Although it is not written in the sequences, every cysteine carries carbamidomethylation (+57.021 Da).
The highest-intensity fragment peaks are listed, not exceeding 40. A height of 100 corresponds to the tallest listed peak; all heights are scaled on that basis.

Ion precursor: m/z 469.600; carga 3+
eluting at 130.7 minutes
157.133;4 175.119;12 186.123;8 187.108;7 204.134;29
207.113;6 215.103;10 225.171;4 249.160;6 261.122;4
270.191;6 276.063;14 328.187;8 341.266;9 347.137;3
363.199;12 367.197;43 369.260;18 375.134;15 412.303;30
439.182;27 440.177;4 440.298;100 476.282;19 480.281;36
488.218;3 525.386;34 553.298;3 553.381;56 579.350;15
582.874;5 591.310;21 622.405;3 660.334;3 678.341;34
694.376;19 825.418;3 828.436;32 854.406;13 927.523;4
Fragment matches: 204.134 = y2, 367.197 = y3, 480.281 = y4, 579.350 = y5, 694.376 = y6, 854.406 = y7, 270.191 = b2, 369.260 = b3, 440.298 = b4, 553.381 = b5, 828.436 = b7, 186.123 = y2-H2O, 187.108 = y2-NH3, 341.266 = a3, 412.303 = a4, 525.386 = a5, 215.103 = internal-DV, 276.063 = internal-CD, 328.187 = internal-DVL, 375.134 = internal-CDV, 488.218 = internal-LCDV
Putative peptide: RLVALCDVLYGK (0.99)
PTMs: only the fixed ones; Chemical formula: C63H107N17O17S; Theoretical neutral mass: 1405.7752 Da; Intensity explained: 74%; Bonds covered: 9 of 11; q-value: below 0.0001; Source protein: ADP-ribosyl cyclase/cyclic ADP-ribose hydrolase 2 (Bst1, Q64277); Location: 118-129

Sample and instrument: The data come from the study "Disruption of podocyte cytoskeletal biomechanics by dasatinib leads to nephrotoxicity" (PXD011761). The sample originates from Mus musculus. Lysates were immunoprecipitated with anti-phosphotyrosine beads, run on SDS-PAGE and digested in-gel with trypsin. Peptides were separated on a nanoLC C18 column (205 min gradient) and analysed on a Q Exactive in positive mode with data-dependent MS/MS. Sample details: strain: conditionally immortalized mouse podocyte line; material: differentiated podocytes (cultured cells); treatment: dasatinib; dose: 2 µM; time: 1 h treatment; extract: phosphotyrosine immunoprecipitation, in-gel trypsin digest. Digestion of the proteins employed trypsin. Run on Q Exactive.